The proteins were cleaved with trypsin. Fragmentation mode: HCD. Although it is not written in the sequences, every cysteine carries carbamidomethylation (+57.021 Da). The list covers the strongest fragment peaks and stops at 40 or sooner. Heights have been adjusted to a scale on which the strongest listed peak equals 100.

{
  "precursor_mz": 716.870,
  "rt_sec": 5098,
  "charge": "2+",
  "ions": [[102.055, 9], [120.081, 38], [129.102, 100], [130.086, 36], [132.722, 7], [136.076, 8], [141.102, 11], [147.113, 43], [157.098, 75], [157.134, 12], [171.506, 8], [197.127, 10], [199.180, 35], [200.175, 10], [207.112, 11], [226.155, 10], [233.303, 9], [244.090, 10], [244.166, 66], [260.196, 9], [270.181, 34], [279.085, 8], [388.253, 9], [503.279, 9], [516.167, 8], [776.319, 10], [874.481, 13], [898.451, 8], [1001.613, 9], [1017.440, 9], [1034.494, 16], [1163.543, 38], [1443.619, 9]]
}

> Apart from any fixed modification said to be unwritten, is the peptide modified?
Reportable modification: yes; carbamylation on the N-terminus.

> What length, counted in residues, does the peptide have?
11 residues.

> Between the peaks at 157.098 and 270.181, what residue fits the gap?
Subtraction gives 113.083, which matches the residue mass of leucine or isoleucine (L/I) (113.084).

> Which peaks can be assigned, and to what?
* 147.11 = y1
* 260.20 = y2
* 388.25 = y3
* 503.28 = y4
* 874.48 = y7
* 1034.49 = y8
* 1163.54 = y9
* 157.10 = b1
* 270.18 = b2
* 130.09 = y1-17
* 129.10 = a1
* 244.09 = int(DQ)
* 102.06 = E immonium

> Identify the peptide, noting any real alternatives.
(carb)-LIECGWKDQLK (99%)

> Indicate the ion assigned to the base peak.
m/z 129.102: a1, the first residue (L), charge 1+, minus CO.

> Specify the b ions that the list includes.
b1 and b2.